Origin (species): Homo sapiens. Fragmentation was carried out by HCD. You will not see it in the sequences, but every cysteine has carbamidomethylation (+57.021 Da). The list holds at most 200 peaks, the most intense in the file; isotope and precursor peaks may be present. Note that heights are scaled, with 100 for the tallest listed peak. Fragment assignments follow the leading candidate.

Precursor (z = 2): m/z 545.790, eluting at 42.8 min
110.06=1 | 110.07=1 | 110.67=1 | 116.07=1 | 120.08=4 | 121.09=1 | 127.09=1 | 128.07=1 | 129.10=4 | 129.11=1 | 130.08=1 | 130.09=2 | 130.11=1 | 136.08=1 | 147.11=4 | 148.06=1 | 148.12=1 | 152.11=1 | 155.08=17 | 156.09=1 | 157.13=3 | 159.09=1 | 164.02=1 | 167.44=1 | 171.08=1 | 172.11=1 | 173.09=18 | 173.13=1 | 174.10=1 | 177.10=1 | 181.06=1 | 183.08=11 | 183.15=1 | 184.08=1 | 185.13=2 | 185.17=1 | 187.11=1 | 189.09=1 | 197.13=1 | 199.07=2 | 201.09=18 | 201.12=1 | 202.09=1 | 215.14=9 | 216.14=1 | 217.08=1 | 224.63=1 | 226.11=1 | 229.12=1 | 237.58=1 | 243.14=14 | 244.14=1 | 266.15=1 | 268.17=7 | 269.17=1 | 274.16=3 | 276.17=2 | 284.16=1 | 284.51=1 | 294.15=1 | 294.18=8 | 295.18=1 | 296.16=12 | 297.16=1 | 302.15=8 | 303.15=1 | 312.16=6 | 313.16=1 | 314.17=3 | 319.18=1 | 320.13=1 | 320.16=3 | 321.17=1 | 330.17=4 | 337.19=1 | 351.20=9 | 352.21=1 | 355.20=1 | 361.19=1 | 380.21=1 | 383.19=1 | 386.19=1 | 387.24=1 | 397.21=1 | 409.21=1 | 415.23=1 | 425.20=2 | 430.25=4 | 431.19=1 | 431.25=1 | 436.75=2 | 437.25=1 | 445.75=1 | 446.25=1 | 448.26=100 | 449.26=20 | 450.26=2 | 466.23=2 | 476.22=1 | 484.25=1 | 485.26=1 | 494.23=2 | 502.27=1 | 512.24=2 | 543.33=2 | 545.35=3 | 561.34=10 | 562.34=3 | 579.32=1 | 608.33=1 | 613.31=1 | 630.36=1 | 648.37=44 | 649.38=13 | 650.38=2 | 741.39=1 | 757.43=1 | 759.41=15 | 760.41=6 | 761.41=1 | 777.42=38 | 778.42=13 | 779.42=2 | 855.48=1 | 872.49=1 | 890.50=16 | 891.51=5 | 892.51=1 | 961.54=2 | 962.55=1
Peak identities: 147.11 (y1 +K); 294.18 (y2 +F); 351.20 (y3 +G); 448.26 (y4 +P); 561.34 (y5 +L); 648.37 (y6 +S); 777.42 (y7 +E); 890.50 (y8 +L); 445.75 (y8++); 961.54 (y9 +A); 201.09 (b2 +EA); 314.17 (b3 +L); 129.10 (y1-H2O); 130.09 (y1-NH3); 276.17 (y2-H2O); 430.25 (y4-H2O); 630.36 (y6-H2O); 759.41 (y7-H2O); 380.21 (y7-H2O++); 872.49 (y8-H2O); 436.75 (y8-H2O++); 183.08 (b2-H2O); 296.16 (b3-H2O); 512.24 (b5-H2O); 173.09 (a2); 127.09 (int. PG-CO); 155.08 (int. PG); 157.13 (int. AL-CO); 173.13 (int. SL-CO); 185.13 (int. AL); 189.09 (int. ES-CO); 199.07 (int. ES-H2O); 201.12 (int. SL); 215.14 (int. LE-CO); 217.08 (int. ES); 243.14 (int. LE); 268.17 (int. LPG); 302.15 (int. PGF); 312.16 (int. LES-H2O); 330.17 (int. LES); 355.20 (int. SLPG); 415.23 (int. LPGF); 120.08 (imm F); 121.09 (imm F isotope); 148.12 (y1 isotope); 156.09 (int. PG isotope); 174.10 (a2 isotope); 184.08 (b2-H2O isotope); 202.09 (b2 isotope); 216.14 (int. LE-CO isotope); 244.14 (int. LE isotope); 269.17 (int. LPG isotope); 295.18 (y2 isotope); 297.16 (b3-H2O isotope); 303.15 (int. PGF isotope); 313.16 (int. LES-H2O isotope); 352.21 (y3 isotope); 431.25 (y4-H2O isotope); 437.25 (y8-H2O++ isotope); 446.25 (y8++ isotope); 449.26 (y4 isotope); 450.26 (y4 2nd isotope); 562.34 (y5 isotope); 649.38 (y6 isotope); 650.38 (y6 2nd isotope); 760.41 (y7-H2O isotope); 761.41 (y7-H2O 2nd isotope); 778.42 (y7 isotope); 779.42 (y7 2nd isotope); 891.51 (y8 isotope); 892.51 (y8 2nd isotope); 962.55 (y9 isotope)
Best match: EALESLPGFK
ID confidence: 90%
Modified residues: none | Monoisotopic mass: 1089.5706 Da | Matched intensity: 93% | Taxon: Homo sapiens | Measured neutral mass: 1089.565 Da | Order taken from the database: none